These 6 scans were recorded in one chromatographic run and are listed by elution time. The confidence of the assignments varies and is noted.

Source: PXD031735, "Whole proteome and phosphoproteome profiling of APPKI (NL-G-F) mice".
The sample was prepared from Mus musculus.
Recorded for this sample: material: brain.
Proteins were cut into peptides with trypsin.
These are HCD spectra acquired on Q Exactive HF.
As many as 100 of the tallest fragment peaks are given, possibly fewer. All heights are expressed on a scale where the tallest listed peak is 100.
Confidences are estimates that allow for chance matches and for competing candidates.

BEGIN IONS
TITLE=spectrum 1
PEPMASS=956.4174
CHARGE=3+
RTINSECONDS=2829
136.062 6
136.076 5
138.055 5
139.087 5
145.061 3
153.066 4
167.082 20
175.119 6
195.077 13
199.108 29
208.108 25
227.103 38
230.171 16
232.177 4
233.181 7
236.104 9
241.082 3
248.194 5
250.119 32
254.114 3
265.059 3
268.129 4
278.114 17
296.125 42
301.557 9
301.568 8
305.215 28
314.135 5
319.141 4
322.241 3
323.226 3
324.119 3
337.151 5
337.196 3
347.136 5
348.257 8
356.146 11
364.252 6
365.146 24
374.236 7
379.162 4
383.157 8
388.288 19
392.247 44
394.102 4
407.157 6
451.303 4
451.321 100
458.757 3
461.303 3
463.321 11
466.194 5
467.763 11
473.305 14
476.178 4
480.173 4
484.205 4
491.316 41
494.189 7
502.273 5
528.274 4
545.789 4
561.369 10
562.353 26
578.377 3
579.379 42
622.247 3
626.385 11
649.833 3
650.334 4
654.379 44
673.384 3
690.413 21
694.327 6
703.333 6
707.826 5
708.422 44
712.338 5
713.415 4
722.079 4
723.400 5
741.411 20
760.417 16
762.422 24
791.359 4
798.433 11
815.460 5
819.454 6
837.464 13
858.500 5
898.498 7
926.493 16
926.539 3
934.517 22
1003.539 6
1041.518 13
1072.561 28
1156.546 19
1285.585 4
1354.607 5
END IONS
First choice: [TMTpro]-SVYSGQDDES[Phospho]PESS[Phospho]PEEQK[TMTpro] picked at isotope +1
ID confidence: 95%
Next best: none found
Labelled peaks:
y1	451.321
y2	579.379
y3	708.422
y4	837.464
y5	934.517
y5(2+)	467.763
y9(2+)	707.826
b1	392.247
b2	491.316
b3	654.379
b4	741.411
b5	798.433
b6	926.493
b7	1041.518
b8	1156.546
b9	1285.585
y2-H2O	561.369
y2-NH3	562.353
y3-H2O	690.413
y4-H2O	819.454
y5-H2O(2+)	458.757
y6-H3PO4	1003.539
y6-H3PO4(2+)	502.273
y7-H3PO4(2+)	545.789
b2-H2O	473.305
b4-H2O	723.400
b10-H3PO4	1354.607
a1	364.252
a2	463.321
a3	626.385
a4	713.415
a6	898.498
int SG	145.061
int PE-CO	199.108
int PE	227.103
int S[Phospho]P	265.059
int PES-H2O	296.125
int PES	314.135
int PEE	356.146
int ES[Phospho]P	394.102
int PEEQ	484.205
imm(Y)	136.076
cleaved tag	305.215

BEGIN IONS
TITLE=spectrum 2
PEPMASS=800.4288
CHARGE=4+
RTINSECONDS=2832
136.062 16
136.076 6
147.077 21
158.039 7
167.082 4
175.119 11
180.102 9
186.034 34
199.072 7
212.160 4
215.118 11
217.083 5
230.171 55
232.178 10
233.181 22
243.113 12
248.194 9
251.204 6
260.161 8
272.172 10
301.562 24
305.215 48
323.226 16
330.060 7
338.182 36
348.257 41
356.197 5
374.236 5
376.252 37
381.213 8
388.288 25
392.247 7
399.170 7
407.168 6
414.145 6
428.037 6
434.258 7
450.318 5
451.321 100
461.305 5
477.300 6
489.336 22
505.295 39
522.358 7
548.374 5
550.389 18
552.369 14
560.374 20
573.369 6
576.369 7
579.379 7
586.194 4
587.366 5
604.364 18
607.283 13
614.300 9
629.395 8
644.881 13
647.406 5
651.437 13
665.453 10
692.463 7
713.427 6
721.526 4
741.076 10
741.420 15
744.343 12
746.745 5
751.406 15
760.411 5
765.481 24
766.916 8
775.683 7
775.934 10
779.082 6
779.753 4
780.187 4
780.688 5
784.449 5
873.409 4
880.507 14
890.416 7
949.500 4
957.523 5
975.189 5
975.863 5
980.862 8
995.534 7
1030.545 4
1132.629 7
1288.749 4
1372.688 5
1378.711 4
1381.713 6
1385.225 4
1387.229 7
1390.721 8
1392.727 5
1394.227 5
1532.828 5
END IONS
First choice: [TMTpro]-AEVHK[TMTpro]DEDS[Phospho]AK[TMTpro]DDNTVK[TMTpro] picked at isotope +1
ID confidence: 99%
Next best: none found
Labelled peaks:
y1	451.321
y2	550.389
y3	651.437
y4	765.481
y5	880.507
y6	995.534
b1	376.252
b2	505.295
b3	604.364
b4	741.420
b5(2+)	587.366
b6	1288.749
b6(2+)	644.881
b8	1532.828
b8(2+)	766.916
y4-H2O(2+)	374.236
y9-H3PO4(2+)	784.449
a1	348.257
a2	477.300
a3	576.369
a4	713.427
prec-H3PO4(4+)	775.683
cleaved tag	305.215
prec-H3PO4(4+) 13C	775.934

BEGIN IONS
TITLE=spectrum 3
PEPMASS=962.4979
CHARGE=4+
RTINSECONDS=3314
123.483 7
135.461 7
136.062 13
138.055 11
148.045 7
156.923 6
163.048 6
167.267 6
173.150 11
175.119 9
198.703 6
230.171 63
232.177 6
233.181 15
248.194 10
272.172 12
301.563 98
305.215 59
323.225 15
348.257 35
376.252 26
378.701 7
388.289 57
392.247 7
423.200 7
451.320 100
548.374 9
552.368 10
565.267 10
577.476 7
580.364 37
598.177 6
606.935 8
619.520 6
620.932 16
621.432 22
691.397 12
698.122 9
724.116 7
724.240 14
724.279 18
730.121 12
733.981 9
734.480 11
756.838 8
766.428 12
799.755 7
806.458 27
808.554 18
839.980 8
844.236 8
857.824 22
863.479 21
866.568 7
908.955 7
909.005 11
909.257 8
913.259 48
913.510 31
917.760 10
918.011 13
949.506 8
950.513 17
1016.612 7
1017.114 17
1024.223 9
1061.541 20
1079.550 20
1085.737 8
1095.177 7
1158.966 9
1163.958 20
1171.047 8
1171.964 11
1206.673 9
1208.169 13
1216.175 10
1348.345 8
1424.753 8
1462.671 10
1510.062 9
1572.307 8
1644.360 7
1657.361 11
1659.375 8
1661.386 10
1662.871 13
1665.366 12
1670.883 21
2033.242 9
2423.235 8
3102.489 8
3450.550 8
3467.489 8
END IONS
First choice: [TMTpro]-AK[TMTpro]K[TMTpro]PESSK[TMTpro]DS[Phospho]S[Phospho]EDESGPEEK[TMTpro] picked at isotope +2
ID confidence: 20%
Next best: [TMTpro]-AK[TMTpro]K[TMTpro]PESS[Phospho]K[TMTpro]DS[Phospho]SEDESGPEEK[TMTpro] picked at isotope +2 [15%]; [TMTpro]-AK[TMTpro]K[TMTpro]PES[Phospho]S[Phospho]K[TMTpro]DSSEDESGPEEK[TMTpro] picked at isotope +2 [15%]; [TMTpro]-AK[TMTpro]K[TMTpro]PESS[Phospho]K[TMTpro]DSS[Phospho]EDESGPEEK[TMTpro] picked at isotope +2 [15%]
Labelled peaks, taking the likeliest candidate:
y1	451.320
y2	580.364
y4	806.458
y5	863.479
y6	950.513
y7	1079.550
b1	376.252
b2	808.554
b3(2+)	620.932
b5(2+)	733.981
b9(3+)	730.121
y3-H2O	691.397
y7-H2O	1061.541
a1	348.257
cleaved tag	305.215
b3(2+) 13C	621.432
b5(2+) 13C	734.480

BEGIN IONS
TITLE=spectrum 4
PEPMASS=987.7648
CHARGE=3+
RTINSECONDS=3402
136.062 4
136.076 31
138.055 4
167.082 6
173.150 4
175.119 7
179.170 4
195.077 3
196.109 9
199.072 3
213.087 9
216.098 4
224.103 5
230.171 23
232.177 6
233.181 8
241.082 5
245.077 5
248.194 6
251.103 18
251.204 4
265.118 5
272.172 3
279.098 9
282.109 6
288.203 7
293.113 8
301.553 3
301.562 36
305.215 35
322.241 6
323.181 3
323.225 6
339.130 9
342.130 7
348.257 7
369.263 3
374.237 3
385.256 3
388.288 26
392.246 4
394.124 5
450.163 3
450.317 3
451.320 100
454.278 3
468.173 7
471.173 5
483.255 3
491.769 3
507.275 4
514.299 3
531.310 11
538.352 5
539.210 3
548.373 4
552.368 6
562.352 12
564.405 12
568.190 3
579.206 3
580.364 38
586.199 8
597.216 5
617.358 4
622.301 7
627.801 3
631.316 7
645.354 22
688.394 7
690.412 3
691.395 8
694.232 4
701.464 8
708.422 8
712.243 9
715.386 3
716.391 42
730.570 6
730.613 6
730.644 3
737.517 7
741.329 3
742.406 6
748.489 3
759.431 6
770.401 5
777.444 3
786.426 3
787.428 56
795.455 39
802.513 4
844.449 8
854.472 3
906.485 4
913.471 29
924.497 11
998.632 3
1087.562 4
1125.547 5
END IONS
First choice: [TMTpro]-PENAAGS[Phospho]PDEEDYDYESQEK[TMTpro]
ID confidence: 99%
Next best: none found
Labelled peaks:
y1	451.320
y2	580.364
y3	708.422
y4	795.455
y5	924.497
y6	1087.562
b2	531.310
b3	645.354
b4	716.391
b5	787.428
b6	844.449
y2-H2O	562.352
y3-H2O	690.412
y3-NH3	691.395
y4-H2O	777.444
y5-H2O	906.485
b5-NH3	770.401
b7-H3PO4	913.471
b9-H3PO4	1125.547
a3	617.358
a4	688.394
a5	759.431
int PD	213.087
int SQ	216.098
int DE	245.077
int DY-CO	251.103
int YE-CO	265.118
int DY	279.098
int YE	293.113
int PDE	342.130
int DYD	394.124
int PDEE	471.173
int PDEED	586.199
imm(Y)	136.076
cleaved tag	305.215

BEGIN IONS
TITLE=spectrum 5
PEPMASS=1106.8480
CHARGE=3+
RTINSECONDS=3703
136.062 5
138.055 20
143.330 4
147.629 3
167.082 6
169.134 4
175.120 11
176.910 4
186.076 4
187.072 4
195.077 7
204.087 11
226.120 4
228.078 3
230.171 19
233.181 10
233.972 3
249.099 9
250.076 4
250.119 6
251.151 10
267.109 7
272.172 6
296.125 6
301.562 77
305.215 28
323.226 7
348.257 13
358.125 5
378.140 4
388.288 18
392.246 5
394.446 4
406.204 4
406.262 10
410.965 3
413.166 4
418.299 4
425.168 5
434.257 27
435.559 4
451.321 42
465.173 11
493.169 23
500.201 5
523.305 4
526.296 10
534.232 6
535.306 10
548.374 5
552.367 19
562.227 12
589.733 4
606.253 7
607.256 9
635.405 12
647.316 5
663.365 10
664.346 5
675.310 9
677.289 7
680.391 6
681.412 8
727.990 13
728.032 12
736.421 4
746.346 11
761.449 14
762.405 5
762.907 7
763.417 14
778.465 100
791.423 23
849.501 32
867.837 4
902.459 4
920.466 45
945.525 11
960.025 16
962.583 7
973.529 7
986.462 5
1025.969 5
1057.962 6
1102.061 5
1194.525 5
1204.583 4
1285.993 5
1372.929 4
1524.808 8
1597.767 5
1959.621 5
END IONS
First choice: [TMTpro]-ETQQEPGEES[Phospho]PVPS[Phospho]EEHLAPETK[TMTpro] picked at isotope +2
ID confidence: 99%
Next best: none found
Labelled peaks:
y1	451.321
y2	552.367
y3	681.412
y4	778.465
y5	849.501
y6	962.583
b1	434.257
b2	535.306
b3	663.365
b4	791.423
b5	920.466
y11-H3PO4(2+)	762.405
b5-H2O	902.459
b12-H3PO4	1597.767
a1	406.262
int EPGE	413.166
int ES[Phospho]PV	493.169
cleaved tag	305.215
y11-H3PO4(2+) 13C	762.907

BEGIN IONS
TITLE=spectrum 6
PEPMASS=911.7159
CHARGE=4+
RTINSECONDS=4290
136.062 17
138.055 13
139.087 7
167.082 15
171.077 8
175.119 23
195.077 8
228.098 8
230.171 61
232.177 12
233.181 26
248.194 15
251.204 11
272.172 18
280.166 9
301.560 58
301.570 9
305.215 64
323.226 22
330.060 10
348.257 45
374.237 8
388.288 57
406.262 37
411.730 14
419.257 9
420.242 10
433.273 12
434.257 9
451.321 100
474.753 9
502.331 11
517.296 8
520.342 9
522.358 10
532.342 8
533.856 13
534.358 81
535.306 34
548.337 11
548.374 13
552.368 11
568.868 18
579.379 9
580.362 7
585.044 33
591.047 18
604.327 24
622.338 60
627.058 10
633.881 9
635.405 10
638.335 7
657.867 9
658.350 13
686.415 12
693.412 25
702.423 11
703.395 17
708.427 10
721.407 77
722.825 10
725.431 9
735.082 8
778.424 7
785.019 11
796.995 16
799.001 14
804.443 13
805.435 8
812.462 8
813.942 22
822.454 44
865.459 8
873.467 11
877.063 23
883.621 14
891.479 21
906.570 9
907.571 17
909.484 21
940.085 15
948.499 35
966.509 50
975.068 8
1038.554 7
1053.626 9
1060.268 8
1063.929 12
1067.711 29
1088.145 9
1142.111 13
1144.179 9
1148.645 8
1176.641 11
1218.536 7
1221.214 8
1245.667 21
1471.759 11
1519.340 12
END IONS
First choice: [TMTpro]-TESVTSGPLS[Phospho]PEGS[Phospho]PSK[TMTpro]S[Phospho]PSK[TMTpro]K[TMTpro]
ID confidence: 95%
Next best: none found
Labelled peaks:
y1	451.321
y2	883.621
y4	1067.711
y4(2+)	534.358
b1	406.262
b2	535.306
b3	622.338
b4	721.407
b5	822.454
b6	909.484
b7	966.509
b9	1176.641
y5-H3PO4(2+)	568.868
y6-H3PO4(2+)	785.019
y8-H3PO4(2+)	877.063
y12-H2O(2+)	1142.111
b2-H2O	517.296
b3-H2O	604.327
b4-H2O	703.395
b5-H2O	804.443
b6-H2O	891.479
b7-H2O	948.499
b10-H3PO4	1245.667
b12-H3PO4	1471.759
a4	693.412
a9	1148.645
int SK[TMTpro]-H2O	502.331
int SK[TMTpro]	520.342
cleaved tag	305.215